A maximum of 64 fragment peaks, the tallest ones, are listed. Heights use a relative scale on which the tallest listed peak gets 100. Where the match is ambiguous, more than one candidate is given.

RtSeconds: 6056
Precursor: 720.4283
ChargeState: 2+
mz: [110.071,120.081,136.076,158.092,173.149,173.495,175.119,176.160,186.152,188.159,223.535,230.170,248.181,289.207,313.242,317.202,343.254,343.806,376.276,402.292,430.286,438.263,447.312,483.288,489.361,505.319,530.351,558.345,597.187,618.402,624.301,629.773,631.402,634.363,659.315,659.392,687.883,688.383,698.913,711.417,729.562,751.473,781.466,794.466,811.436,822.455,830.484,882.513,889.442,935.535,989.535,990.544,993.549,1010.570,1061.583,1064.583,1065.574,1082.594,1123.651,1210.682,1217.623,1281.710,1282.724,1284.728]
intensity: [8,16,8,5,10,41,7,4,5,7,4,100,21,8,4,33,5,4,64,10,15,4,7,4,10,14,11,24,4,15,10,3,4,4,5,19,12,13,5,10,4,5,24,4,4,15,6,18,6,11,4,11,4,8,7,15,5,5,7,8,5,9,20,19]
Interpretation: (+229.16)-SLQTYLEK(+229.16) (0.99)
Chemical formula: C60[13C]8H112N12[15N]2O19; Mass error: -1.2 ppm; Intensity explained: 56%; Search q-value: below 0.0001; Residues whose order the peaks leave open: none
Explained peaks: y1 = 376.28, y2 = 505.32, y3 = 618.40, y4 = 781.47, y5 = 882.51, y6 = 1010.57, y7 = 1123.65, b1 = 317.20, b2 = 430.29, b3 = 558.35, b4 = 659.39, b5 = 822.46, b6 = 935.54, b7 = 1064.58, y6-NH3 = 993.55, a1 = 289.21, a2 = 402.29, a3 = 530.35, a5 = 794.47, prec-H2O^2+ = 711.42, imm(Y) = 136.08, intact tag = 230.17

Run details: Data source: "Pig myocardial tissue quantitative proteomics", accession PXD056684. The sample was sourced from Sus scrofa domesticus. Proteolytic enzyme: trypsin. These are HCD spectra acquired on Orbitrap Fusion.